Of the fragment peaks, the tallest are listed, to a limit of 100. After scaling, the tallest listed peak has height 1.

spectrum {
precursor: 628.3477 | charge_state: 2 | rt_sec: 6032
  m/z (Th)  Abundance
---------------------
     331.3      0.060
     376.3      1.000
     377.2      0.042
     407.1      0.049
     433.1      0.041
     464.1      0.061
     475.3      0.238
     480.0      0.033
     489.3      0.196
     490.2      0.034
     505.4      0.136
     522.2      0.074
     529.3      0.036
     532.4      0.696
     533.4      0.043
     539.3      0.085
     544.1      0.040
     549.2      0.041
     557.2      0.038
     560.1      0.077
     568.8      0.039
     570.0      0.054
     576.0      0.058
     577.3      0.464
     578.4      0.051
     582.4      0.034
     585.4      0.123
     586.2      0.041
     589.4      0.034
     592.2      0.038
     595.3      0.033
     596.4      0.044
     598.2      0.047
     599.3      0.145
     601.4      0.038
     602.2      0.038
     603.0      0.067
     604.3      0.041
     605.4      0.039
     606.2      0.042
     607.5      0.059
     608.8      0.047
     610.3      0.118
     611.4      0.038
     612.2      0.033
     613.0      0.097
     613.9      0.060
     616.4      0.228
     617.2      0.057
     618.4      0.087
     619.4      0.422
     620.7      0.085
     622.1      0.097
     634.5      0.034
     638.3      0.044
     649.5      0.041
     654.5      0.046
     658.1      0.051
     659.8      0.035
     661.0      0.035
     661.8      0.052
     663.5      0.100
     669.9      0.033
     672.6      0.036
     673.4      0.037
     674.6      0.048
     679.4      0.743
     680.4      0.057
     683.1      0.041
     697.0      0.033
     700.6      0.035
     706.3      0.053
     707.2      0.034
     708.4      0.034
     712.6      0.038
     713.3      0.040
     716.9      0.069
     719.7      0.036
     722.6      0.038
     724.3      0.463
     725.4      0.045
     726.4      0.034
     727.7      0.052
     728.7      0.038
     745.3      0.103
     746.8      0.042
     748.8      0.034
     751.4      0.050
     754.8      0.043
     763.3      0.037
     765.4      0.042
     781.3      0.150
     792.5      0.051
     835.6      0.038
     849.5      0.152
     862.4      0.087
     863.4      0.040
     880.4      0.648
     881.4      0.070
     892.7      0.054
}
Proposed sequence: DYQGLFGVK[TMT6plex], 0.99
Modifications: a TMT 6/10/11-plex tag on K9; Calculated monoisotopic mass: 1254.6811 Da; Precursor error: -0.2 ppm; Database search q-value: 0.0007; Species: Homo sapiens; Neutral mass: 1254.681 Da; Residues whose order the peaks leave open: D1-Y2
Assignments: y1 (376.3), y1 isotope (377.2), b3 (407.1), b4 (464.1), y2 (475.3), y7 2+ (489.3), y3 (532.4), y3 isotope (533.4), b5 (577.3), b5 isotope (578.4), precursor-H2O 2+ (619.4), y4 (679.4), y4 isotope (680.4), b6-H2O (706.3), b6 (724.3), b6 isotope (725.4), b7-H2O (763.3), b7 (781.3), y5 (792.5), y6 (849.5), b8-H2O (862.4), b8 (880.4), b8 isotope (881.4)

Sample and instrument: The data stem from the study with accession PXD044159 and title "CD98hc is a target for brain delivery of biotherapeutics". Sample from Homo sapiens. The protein sample was treated with trypsin for digestion. Instrument used: Orbitrap Fusion. Fragmentation used: CID. Fragments were measured at unit resolution, so match them within 0.5 m/z.